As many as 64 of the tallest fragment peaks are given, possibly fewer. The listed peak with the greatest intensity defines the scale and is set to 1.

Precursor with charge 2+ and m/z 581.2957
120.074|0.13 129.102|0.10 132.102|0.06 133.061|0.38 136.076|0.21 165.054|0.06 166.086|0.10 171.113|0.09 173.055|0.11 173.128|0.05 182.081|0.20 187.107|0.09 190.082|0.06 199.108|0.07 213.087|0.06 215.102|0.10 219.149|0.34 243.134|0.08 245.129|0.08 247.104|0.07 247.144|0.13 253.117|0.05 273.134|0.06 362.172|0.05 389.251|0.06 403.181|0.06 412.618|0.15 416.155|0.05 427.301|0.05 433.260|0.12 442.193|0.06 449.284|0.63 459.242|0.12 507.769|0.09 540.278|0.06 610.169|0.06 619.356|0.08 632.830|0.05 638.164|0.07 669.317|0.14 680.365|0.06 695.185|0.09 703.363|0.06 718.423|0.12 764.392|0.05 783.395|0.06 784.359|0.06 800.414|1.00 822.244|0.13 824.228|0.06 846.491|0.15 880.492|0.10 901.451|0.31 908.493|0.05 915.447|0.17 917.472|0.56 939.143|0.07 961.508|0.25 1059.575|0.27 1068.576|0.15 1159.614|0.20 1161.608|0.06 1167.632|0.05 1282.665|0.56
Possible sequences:
1) VFDPKEGQEI	99%
PTMs: none; Formula: C52H80N12O18; Mass error: +4.7 ppm; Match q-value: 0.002; Observed mass: 1160.577 Da; Order not shown by the fragments: V1-F2, K5-Q8
Ions assigned:
800.414 y7
219.149 a2
901.451 b8
915.447 y8
669.317 PKEGQE internal
247.144 b2
243.134 y2-H2O
703.363 y6
540.278 PKEGQ internal
132.102 y1
783.395 y7-NH3
362.172 b3
Another precursor seems to contribute: TPDQVRPIAY (2+), giving y1 182.081, b2 199.108, y2 253.117, b4 442.193, y5 619.356, y6 718.423, y8 961.508

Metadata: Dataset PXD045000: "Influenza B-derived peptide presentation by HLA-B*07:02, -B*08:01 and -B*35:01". Species sampled: Homo sapiens. Recorded for this sample: strain: C1R.B*35:01; material: B-lymphoblastoid cells; genotype: transfected with HLA-B*35:01; treatment: uninfected; extract: HLA class I peptides immunopurified with W6/32 antibody; fraction: pool 4. Note that the peptides were measured with no protease digestion. Acquisition instrument: Q Exactive.